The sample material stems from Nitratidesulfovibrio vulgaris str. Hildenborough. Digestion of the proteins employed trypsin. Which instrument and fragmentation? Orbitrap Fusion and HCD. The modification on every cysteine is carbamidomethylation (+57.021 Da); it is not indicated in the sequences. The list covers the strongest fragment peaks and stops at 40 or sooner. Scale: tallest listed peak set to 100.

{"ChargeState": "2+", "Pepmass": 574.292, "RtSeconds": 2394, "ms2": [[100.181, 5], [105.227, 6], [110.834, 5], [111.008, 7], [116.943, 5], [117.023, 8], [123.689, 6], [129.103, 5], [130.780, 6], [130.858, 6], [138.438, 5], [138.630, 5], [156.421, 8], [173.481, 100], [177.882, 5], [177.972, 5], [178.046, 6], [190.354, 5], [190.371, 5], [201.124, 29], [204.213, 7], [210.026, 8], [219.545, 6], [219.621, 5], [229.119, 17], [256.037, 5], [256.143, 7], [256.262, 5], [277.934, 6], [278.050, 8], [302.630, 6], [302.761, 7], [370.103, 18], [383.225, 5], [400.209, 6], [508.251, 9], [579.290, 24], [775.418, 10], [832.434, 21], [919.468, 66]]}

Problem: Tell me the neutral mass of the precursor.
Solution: First m/z − 1.00728, then × 2: 1146.569 Da.

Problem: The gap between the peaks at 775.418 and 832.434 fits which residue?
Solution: The two peaks differ by 57.016; this matches glycine (G), residue mass 57.021.

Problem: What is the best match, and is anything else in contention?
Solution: VESGPVAEFGR - firm, 99%

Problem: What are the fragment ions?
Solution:
201.12	a(2)
229.12	b(2)
508.25	y(4)
579.29	y(5)
775.42	y(7)
832.43	y(8)
919.47	y(9)

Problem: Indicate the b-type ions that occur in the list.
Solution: b2.

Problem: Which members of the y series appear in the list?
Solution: y4, y5, y7, y8 and y9.

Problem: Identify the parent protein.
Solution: Cell division protein FtsZ (ftsZ, Q728V3), residues 357 to 367.

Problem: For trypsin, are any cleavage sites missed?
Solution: No missed cleavages.